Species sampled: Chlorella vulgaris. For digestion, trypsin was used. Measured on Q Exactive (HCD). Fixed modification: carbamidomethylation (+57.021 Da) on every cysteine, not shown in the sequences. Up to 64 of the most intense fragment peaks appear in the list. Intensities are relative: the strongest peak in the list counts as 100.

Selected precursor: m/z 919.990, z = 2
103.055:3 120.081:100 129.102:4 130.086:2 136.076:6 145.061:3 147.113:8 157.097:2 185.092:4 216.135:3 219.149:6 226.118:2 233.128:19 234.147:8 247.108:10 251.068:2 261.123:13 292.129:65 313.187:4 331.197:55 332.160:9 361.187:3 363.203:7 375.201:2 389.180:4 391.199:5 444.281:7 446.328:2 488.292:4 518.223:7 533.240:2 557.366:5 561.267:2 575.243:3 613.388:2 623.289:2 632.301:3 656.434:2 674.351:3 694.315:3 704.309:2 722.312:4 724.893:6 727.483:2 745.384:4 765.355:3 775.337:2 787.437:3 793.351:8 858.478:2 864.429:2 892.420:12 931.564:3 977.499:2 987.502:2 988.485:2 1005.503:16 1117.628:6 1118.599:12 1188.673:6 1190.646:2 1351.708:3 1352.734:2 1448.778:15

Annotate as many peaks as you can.
mz,ion
147.11,y1
234.15,y2
331.20,y3
444.28,y4
557.37,y5
656.43,y6
931.56,y9
1117.63,y11
1188.67,y12
1448.78,y14
724.89,y14^2
145.06,b2
292.13,b3
391.20,b4
129.10,y1-H2O
130.09,y1-NH3
216.14,y2-H2O
313.19,y3-H2O
363.20,a4
157.10,PS-CO internal
185.09,PS internal
233.13,PY-CO internal
261.12,PY internal
332.16,PYA internal
375.20,GFAV internal
389.18,PYAG internal
518.22,PYAGE internal
575.24,PYAGEG internal
120.08,immonium F
136.08,immonium Y

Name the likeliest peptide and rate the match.
SGFVPYAGEGFAVLIPSK
Estimated probability: 0.99

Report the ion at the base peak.
m/z 120.081 is labelled immonium F, which refers to the immonium ion of phenylalanine.

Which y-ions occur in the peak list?
y1, y2, y3, y4, y5, y6, y9, y11, y12 and y14.

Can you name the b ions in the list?
b2, b3 and b4.

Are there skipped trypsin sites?
The peptide contains none.